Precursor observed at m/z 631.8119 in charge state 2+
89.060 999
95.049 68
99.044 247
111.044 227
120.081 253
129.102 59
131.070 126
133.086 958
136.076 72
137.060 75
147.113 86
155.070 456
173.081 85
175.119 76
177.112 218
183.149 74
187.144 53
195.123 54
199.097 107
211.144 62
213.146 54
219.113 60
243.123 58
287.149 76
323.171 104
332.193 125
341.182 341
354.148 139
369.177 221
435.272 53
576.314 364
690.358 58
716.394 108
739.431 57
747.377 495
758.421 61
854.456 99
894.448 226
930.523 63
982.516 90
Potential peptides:
* (pyro)-QGSLFGNPFGQK - almost certain
Mods: cyclisation to pyroglutamate on the N-terminus | Monoisotopic mass: 1261.6091 Da | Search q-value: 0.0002 | Source protein: Uncharacterized protein (NVIE_002130, A0A060HML2) | Location: 73-84 | Species: Nitrososphaera viennensis | Order taken from the database: Q1-L4, P8-F9, G10-Q11
Fragment annotation: 120.081: Imm-F, 129.102: y1-H2O, 147.113: y1, 332.193: y3, 341.182: a4, 369.177: b4, 576.314: y5, 690.358: y6, 747.377: y7, 894.448: y8

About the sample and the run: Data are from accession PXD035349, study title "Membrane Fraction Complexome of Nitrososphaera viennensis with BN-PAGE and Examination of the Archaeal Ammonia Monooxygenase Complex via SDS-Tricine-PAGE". The sample derives from Nitrososphaera viennensis EN76. Conditions of this sample: strain: EN76; material: membrane fraction; medium: freshwater medium with ammonium chloride and pyruvate; setting: continuous bioreactor culture; extract: n-dodecyl-beta-D-maltoside solubilised membrane proteins, gel bands. Cleavage enzyme: trypsin. Tandem mass spectra were obtained on Q Exactive HF. These are deconvoluted peaks, so an ion of higher charge, the precursor included, can appear at its 1+ m/z.